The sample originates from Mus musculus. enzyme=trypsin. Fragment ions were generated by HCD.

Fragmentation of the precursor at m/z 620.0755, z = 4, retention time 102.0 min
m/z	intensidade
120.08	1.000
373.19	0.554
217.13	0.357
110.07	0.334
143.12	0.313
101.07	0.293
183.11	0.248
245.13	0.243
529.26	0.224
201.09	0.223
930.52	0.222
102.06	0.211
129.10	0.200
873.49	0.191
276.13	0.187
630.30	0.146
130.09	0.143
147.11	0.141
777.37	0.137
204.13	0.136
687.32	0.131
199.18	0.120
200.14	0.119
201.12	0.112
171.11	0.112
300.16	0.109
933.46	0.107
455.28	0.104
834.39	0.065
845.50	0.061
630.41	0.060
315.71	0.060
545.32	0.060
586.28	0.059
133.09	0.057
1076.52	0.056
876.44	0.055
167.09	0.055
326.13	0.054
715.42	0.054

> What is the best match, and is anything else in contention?
[Carbamidomethyl]-IQRFLSQPFQVAEVFTGHMGK - fairly confident

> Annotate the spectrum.
147.11 [y1 +K] | 204.13 [y2 +G] | 529.26 [y5 +GHM] | 630.30 [y6 +T] | 777.37 [y7 +F] | 876.44 [y8 +V] | 1076.52 [y10 +AE] | 171.11 [b1 +[Carbamidomethyl]-I] | 455.28 [b3 +QR] | 715.42 [b5 +FL] | 930.52 [b7 +SQ] | 129.10 [y1-H2O] | 130.09 [y1-NH3] | 143.12 [a1] | 183.11 [int. LS-H2O] | 201.09 [int. AE] | 201.12 [int. LS] | 217.13 [int. PF-CO] | 245.13 [int. PF] | 276.13 [int. FQ] | 300.16 [int. VAE] | 326.13 [int. GHM] | 373.19 [int. QPF] | 545.32 [int. QRFL] | 101.07 [immonium Q] | 102.06 [immonium E] | 110.07 [immonium H] | 120.08 [immonium F]

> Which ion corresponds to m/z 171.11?
The ion observed at m/z 171.11 is b1. It represents the first residue (I), charge 1+.